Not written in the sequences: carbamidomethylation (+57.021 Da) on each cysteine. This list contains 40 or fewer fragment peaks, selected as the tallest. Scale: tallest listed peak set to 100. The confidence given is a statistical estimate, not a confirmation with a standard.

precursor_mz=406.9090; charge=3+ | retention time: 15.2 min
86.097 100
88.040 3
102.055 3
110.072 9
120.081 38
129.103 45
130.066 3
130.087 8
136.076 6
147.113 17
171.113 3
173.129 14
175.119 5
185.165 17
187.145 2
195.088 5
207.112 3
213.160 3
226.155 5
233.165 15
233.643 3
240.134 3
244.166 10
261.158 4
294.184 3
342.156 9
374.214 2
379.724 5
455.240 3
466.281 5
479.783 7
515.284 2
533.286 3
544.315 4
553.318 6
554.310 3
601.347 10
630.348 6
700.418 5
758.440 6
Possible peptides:
  LFSLKEEKPK (99%)
Formula: C57H95N13O16; Theoretical neutral mass: 1217.7020 Da; Mass error: +2.6 ppm; Matched intensity: 70%; Cleavages seen: 6 of 9; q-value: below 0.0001; From protein: ADP-ribosylation factor-like protein 6-interacting protein 1 (Arl6ip1, Q9JKW0); Residues: 126-135; Species: Mus musculus; Measured neutral mass: 1217.705 Da; Order taken from the database: S3-L4, E6-K8
Fragment assignments: imm. L/I = 86.097, imm. E = 102.055, imm. F = 120.081, y1-18 = 129.103, y1-17 = 130.087, y1 = 147.113, y2-18 = 226.155, a2 = 233.165, y2 = 244.166, b2 = 261.158, y6^2 = 379.724, y8^2 = 479.783, internal KEEK = 515.284, y9-18^2 = 544.315, y9^2 = 553.318, y5 = 630.348, y6 = 758.440

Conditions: Sample: Mus musculus. Recorded for this sample: strain: GAN-KP gastric cancer cells; material: extracellular vesicles from conditioned medium. Protein cleavage by trypsin. Instrument: Q Exactive.